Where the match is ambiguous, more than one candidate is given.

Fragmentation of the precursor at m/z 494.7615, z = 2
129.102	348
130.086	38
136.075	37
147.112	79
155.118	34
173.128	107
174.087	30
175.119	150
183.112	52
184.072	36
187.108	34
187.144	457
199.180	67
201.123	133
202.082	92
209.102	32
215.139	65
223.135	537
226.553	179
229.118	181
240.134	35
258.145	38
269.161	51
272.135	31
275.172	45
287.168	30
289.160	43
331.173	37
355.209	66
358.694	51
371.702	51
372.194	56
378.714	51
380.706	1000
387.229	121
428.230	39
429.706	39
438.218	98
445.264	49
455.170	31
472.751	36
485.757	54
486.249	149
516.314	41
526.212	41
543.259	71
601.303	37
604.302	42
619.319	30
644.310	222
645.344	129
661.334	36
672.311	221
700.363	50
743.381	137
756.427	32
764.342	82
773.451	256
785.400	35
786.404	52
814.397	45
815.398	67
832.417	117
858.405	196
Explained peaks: 175.119 y1; 289.160 y2; 445.264 y3; 661.334 y5; 331.173 y5++; 380.706 y6++; 438.218 y7++; 229.118 b2; 700.363 b6; 814.397 b7; 272.135 y2-NH3; 428.230 y3-NH3; 543.259 y4-NH3; 644.310 y5-NH3; 743.381 y6-NH3; 371.702 y6-H2O++; 372.194 y6-NH3++; 858.405 y7-NH3; 429.706 y7-NH3++; 201.123 a2; 786.404 a7; 485.757 precursor-H2O++; 486.249 precursor-NH3++
Assignment: LDVTDRNR
Probability: 99%
Chemical formula: C39H69N15O15
Calculated monoisotopic mass: 987.5098 Da
Source protein: Ketoreductase domain-containing protein (Ferpe_0221, H9UA29)
Location: 52-59
Protein's organism: Fervidobacterium pennivorans
Observed mass: 987.508 Da
Order not shown by the fragments: T4-D5

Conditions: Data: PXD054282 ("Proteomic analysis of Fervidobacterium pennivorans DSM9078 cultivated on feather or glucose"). Sample source (organism): Fervidobacterium pennivorans DSM 9078. Experimental condition: strain: DSM 9078; genome: CP003260. Peptides were generated by digestion with trypsin. Mass spectrometer: Orbitrap Exploris 480.